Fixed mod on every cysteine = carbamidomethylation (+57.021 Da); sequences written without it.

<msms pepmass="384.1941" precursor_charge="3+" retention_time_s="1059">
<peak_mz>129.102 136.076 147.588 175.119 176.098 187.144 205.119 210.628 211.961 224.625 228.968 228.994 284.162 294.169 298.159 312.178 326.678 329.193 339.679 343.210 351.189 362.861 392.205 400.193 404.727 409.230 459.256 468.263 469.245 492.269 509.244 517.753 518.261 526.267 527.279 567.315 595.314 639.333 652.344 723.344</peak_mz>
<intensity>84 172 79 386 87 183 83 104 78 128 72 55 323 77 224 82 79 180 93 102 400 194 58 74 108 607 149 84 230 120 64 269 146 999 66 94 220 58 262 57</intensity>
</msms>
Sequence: RHGPFM(+15.99)PHR
Chance of being right: 99%
Modifications: oxidation on M6; Chemical formula: C50H75N19O11S; Calculated mass: 1149.5614 Da; Mass error: -0.8 ppm; Backbone bonds with an ion: 7 of 8; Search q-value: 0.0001; Order not shown by the fragments: R1-H2
Labelled peaks:
- b2^2+, 147.59
- y1, 175.12
- b3^2+, 176.10
- y3^2+, 205.12
- b4^2+, 224.63
- b2, 294.17
- b5^2+, 298.16
- y2, 312.18
- b3, 351.19
- precursor-64^3+, 362.86
- y3-17, 392.21
- y3, 409.23
- y4-64, 492.27
- a5, 567.32
- b5, 595.31
- y5-64, 639.33

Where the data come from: Enzyme used for proteolysis: trypsin. Tandem mass spectra were obtained on Orbitrap Exploris 480 by means of HCD fragmentation.